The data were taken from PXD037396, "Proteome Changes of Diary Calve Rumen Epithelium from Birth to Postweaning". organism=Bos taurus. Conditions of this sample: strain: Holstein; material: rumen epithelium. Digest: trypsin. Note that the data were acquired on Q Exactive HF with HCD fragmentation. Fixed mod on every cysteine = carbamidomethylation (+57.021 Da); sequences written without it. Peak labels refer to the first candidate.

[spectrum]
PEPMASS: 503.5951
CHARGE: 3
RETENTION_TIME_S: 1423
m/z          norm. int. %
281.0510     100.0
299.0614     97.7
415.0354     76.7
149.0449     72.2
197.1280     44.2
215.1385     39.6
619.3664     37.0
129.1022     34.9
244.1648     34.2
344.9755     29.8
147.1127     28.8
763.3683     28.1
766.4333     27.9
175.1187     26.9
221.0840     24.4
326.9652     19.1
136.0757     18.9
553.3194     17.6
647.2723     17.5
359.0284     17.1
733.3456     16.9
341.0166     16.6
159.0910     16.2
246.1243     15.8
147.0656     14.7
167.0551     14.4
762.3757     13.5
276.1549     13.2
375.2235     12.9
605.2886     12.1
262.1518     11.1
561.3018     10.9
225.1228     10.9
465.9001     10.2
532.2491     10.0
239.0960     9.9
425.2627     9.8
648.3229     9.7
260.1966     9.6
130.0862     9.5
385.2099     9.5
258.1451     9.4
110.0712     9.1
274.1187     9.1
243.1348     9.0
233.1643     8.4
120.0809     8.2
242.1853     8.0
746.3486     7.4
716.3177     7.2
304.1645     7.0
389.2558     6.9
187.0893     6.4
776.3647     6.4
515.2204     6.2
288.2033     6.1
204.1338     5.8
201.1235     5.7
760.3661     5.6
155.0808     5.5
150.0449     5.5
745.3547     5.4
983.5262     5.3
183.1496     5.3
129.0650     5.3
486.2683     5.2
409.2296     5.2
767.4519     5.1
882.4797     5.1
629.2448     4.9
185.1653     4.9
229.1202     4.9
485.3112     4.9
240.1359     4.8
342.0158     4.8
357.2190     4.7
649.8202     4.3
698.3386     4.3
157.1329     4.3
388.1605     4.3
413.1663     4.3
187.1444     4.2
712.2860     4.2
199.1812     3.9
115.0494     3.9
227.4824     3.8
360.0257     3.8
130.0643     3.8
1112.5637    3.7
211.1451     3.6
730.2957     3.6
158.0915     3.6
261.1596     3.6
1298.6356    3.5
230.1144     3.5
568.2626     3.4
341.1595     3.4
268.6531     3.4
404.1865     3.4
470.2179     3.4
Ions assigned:
mz,ion
175.1187,y1
288.2033,y2
425.2627,y3
553.3194,y4
767.4519,y6
882.4797,y7
983.5262,y8
1112.5637,y9
1298.6356,y11
649.8202,y11 2+
465.9001,y12 3+
211.1451,b2
158.0915,y1-NH3
268.6531,y4-NH3 2+
375.2235,y6-H2O 2+
183.1496,a2
110.0712,Imm-H
Call: IPGEETDTIQHLR
Probability correct: 90%
PTMs: none
Precursor mass error: +0.3 ppm
Explained intensity: 10%
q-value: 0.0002
Source protein: Carnitine O-palmitoyltransferase 1, muscle isoform (CPT1A, A0A3Q1M507)
Organism: Bos taurus
Observed mass: 1507.763 Da
Order not shown by the fragments: G3-E4, T8-I9